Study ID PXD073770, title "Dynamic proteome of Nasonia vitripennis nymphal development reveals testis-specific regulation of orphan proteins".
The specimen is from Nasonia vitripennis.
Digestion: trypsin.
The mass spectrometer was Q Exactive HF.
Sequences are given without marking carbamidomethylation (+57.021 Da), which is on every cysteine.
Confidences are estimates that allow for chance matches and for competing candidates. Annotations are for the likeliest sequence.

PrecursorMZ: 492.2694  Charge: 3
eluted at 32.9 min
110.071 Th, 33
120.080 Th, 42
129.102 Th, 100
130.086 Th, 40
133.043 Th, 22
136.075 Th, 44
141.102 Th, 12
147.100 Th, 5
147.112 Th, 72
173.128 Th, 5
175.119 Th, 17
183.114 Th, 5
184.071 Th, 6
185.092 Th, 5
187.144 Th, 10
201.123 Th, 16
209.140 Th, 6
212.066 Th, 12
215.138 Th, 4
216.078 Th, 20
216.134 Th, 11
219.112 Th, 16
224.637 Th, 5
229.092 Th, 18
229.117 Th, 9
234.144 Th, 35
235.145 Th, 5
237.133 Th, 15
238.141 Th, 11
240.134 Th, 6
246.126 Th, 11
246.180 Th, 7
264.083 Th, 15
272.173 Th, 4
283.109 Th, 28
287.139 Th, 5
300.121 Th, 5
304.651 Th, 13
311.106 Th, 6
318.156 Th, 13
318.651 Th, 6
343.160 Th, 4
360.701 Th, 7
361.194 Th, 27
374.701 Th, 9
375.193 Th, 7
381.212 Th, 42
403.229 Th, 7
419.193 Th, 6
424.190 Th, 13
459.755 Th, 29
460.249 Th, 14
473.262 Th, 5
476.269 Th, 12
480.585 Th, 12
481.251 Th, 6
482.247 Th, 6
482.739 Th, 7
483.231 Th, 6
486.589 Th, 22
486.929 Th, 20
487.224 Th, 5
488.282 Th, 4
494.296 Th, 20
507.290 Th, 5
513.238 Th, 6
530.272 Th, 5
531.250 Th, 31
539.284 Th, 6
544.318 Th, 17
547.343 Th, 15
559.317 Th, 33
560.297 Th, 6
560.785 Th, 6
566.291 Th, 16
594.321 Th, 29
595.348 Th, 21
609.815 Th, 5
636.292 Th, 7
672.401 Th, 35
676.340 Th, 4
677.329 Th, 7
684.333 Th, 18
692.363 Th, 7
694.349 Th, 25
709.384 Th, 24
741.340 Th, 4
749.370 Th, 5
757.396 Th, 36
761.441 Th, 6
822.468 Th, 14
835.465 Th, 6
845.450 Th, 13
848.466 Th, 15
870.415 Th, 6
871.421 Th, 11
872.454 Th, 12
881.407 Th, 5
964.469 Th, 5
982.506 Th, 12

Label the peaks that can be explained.
| m/z | ion |
|---|---|
| 147.112 | y1+ |
| 234.144 | y2+ |
| 381.212 | y3+ |
| 494.296 | y4+ |
| 595.348 | y5+ |
| 709.384 | y6+ |
| 822.468 | y7+ |
| 982.506 | y8+ |
| 609.815 | y10++ |
| 129.102 | y1-H2O+ |
| 130.086 | y1-NH3+ |
| 216.134 | y2-H2O+ |
| 692.363 | y6-NH3+ |
| 403.229 | y7-NH3++ |
| 240.134 | b2-NH3+ |
| 120.080 | b2-H2O++ |
| 238.141 | b4-H2O++ |
| 636.292 | b5-NH3+ |
| 318.156 | b5-H2O++ |
| 318.651 | b5-NH3++ |
| 749.370 | b6-NH3+ |
| 374.701 | b6-H2O++ |
| 375.193 | b6-NH3++ |
| 964.469 | b8-NH3+ |
| 482.247 | b8-H2O++ |
| 482.739 | b8-NH3++ |
| 539.284 | b9-NH3++ |
| 486.589 | p-NH3+++ |
| 110.071 | immonium H |
| 133.043 | immonium C(cam) |

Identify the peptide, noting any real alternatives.
1. QKVHCLNTLFSK (confidence 90%)
Another precursor seems to contribute: M(ox)YLANNLK (2+), giving b2+ 311.106, b3+ 424.190, y4+ 488.282, y5+ 559.317, y6+ 672.401, y7+ 835.465